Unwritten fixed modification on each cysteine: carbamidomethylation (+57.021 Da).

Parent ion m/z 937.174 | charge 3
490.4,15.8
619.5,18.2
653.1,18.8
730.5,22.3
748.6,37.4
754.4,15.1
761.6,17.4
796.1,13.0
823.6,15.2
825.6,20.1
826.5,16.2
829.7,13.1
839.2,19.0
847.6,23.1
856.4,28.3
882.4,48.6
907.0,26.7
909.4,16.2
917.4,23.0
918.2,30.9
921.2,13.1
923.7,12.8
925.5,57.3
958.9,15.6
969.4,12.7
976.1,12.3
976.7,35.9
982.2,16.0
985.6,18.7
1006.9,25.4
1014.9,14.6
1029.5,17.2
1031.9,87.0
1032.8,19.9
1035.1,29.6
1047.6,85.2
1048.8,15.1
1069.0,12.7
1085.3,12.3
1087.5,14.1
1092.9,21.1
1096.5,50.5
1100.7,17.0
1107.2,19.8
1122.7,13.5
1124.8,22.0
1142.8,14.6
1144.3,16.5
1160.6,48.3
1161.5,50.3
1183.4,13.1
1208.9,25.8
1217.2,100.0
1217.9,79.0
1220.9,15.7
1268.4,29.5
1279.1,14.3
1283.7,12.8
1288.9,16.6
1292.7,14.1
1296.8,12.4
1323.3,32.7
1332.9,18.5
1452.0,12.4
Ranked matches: {"GLNIELKPLELTEAQLAEVEELTEK": "99%"}
Calculated mass: 2808.5008 Da | Matched intensity: 42% | Bond coverage: 10 of 24 | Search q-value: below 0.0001 | Organism: Staphylococcus aureus | Neutral mass: 2808.500 Da | Order not shown by the fragments: G1-L11, T12-A14, T23-K25
Fragment assignments:
490.4,15.8 y4
619.5,18.2 y5
653.1,18.8 ?
730.5,22.3 y6-H2O
748.6,37.4 y6
754.4,15.1 ?
761.6,17.4 b14++
796.1,13.0 ?
823.6,15.2 ?
825.6,20.1 b15++
826.5,16.2 ?
829.7,13.1 ?
839.2,19.0 ?
847.6,23.1 y7
856.4,28.3 ?
882.4,48.6 b16++
907.0,26.7 ?
909.4,16.2 ?
917.4,23.0 ?
918.2,30.9 ?
921.2,13.1 ?
923.7,12.8 ?
925.5,57.3 ?
958.9,15.6 ?
969.4,12.7 ?
976.1,12.3 ?
976.7,35.9 y8
982.2,16.0 b18++
985.6,18.7 ?
1006.9,25.4 ?
1014.9,14.6 ?
1029.5,17.2 ?
1031.9,87.0 b19++
1032.8,19.9 ?
1035.1,29.6 ?
1047.6,85.2 y9
1048.8,15.1 ?
1069.0,12.7 ?
1085.3,12.3 ?
1087.5,14.1 ?
1092.9,21.1 ?
1096.5,50.5 b20++
1100.7,17.0 ?
1107.2,19.8 ?
1122.7,13.5 ?
1124.8,22.0 ?
1142.8,14.6 ?
1144.3,16.5 ?
1160.6,48.3 y10
1161.5,50.3 ?
1183.4,13.1 ?
1208.9,25.8 ?
1217.2,100.0 b22++
1217.9,79.0 ?
1220.9,15.7 b11
1268.4,29.5 ?
1279.1,14.3 ?
1283.7,12.8 ?
1288.9,16.6 y11
1292.7,14.1 ?
1296.8,12.4 ?
1323.3,32.7 b24-H2O++
1332.9,18.5 ?
1452.0,12.4 ?

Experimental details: Sample: Staphylococcus aureus subsp. aureus str. Newman. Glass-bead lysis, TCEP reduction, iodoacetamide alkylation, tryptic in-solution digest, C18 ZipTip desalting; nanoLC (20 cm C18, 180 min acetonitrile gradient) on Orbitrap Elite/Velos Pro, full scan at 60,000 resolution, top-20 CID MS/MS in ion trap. Proteins were proteolysed with trypsin. For these spectra the fragmentation method was CID. Fragment masses are of low resolution, good to about 0.5 m/z.